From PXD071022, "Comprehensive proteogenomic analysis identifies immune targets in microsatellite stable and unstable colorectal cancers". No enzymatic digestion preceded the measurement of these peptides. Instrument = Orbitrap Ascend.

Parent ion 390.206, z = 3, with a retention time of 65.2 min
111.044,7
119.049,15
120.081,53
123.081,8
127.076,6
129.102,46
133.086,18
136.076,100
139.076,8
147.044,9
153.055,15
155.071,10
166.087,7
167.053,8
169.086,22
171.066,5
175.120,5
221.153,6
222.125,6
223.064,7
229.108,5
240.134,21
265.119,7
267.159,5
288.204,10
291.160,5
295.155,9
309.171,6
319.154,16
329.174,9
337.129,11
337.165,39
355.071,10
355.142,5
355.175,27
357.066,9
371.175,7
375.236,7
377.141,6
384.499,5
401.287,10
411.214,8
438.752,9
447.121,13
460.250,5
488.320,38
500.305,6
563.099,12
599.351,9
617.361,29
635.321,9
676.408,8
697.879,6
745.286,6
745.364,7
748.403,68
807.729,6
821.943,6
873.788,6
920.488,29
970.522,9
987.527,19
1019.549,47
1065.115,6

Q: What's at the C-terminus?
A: Leucine or isoleucine, written L/I.

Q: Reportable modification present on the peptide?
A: Negative.

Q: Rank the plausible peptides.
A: YEKMESLRL
ID confidence: secure
Lower-ranked matches: none close

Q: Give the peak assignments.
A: 136.076 Imm-Y, 265.119 a2, 288.204 y2, 401.287 y3, 438.752 y7^2, 488.320 y4, 599.351 y5-H2O, 617.361 y5, 748.403 y6, 987.527 y8-H2O

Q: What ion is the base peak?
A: The signal at m/z 136.076 corresponds to Imm-Y, namely the immonium ion of tyrosine.